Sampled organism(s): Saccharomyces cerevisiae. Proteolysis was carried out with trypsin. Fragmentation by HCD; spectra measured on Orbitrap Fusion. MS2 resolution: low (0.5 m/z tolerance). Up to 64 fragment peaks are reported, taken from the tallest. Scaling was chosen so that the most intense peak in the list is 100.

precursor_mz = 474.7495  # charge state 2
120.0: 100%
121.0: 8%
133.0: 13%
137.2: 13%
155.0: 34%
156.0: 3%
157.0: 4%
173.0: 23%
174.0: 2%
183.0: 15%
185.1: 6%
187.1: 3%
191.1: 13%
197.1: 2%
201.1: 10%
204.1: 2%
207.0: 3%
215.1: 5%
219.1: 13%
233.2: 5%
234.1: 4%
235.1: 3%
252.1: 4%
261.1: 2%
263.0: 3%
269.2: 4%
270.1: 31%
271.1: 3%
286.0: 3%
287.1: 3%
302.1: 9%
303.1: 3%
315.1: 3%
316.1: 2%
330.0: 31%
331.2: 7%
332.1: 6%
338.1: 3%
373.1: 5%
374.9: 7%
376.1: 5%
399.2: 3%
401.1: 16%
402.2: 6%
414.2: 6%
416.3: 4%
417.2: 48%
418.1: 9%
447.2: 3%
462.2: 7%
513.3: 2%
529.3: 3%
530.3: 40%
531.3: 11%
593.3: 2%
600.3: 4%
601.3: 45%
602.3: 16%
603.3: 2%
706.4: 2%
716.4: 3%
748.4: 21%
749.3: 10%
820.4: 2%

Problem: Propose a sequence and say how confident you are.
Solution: EAFALFDK[Label:13C(6)15N(2)]
Probability correct: 0.99

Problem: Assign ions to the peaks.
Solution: 120.0 imm. F, 137.2 y1-18, 155.0 y1, 173.0 a2, 183.0 b2-18, 201.1 b2, 252.1 y2-18, 270.1 y2, 399.2 y3-18, 401.1 b4-18, 402.2 b4-18 13C, 417.2 y3, 418.1 y3 13C, 513.3 y4-17, 530.3 y4, 531.3 y4 13C, 601.3 y5, 602.3 y5 13C, 748.4 y6, 749.3 y6 13C

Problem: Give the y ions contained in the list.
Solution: y1, y2, y3, y4, y5 and y6.

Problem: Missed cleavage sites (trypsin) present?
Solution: None.